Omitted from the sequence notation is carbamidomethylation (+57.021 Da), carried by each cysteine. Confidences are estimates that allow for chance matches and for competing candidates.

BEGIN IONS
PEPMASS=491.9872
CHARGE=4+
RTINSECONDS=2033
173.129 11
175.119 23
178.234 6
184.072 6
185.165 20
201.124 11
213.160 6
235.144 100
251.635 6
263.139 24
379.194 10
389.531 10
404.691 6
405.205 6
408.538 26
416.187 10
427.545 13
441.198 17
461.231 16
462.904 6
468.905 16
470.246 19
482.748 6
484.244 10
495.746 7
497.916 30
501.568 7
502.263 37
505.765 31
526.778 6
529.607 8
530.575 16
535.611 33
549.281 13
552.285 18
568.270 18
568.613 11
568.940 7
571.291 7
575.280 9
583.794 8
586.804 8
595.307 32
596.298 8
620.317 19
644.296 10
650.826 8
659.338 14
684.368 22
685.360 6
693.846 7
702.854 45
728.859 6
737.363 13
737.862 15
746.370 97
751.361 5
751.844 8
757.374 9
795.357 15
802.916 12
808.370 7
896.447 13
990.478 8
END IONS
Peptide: YVLSSQHRPDIS[Phospho]PTER
Reliability: confident
Molecular formula: C81H130N25O30P | Monoisotopic mass: 1963.9153 Da | Matched intensity: 54% | Backbone bonds with an ion: 7 of 15 | Precursor neutral mass: 1963.920 Da
Annotated peaks: y_1 = 175.12, y_3 = 405.21, y_4 = 502.26, y_4++ = 251.64, y_10++ = 644.30, y_12++ = 751.84, y_12+++ = 501.57, y_13++ = 795.36, y_13+++ = 530.58, y_14+++ = 568.27, b_2 = 263.14, y_6-H3PO4 = 684.37, y_8-H3PO4 = 896.45, y_9-H3PO4++ = 526.78, y_10-H3PO4++ = 595.31, y_11-H3PO4++ = 659.34, y_12-H3PO4++ = 702.85, y_13-H3PO4++ = 746.37, y_14-H3PO4++ = 802.92, a_2 = 235.14, int LS-CO = 173.13, int VL-CO = 185.17, int LS = 201.12, int VL = 213.16

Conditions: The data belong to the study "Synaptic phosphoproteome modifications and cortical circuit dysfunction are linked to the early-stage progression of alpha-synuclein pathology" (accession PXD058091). Species sampled: Mus musculus. Recorded for this sample: strain: C57; material: sensorimotor cortex homogenate; treatment: monomeric alpha-synuclein (control); time: 3 months post-injection; extract: phosphopeptide enrichment (PolyMAC). The protease used was trypsin. How were the spectra acquired? On Orbitrap Fusion Lumos, using HCD.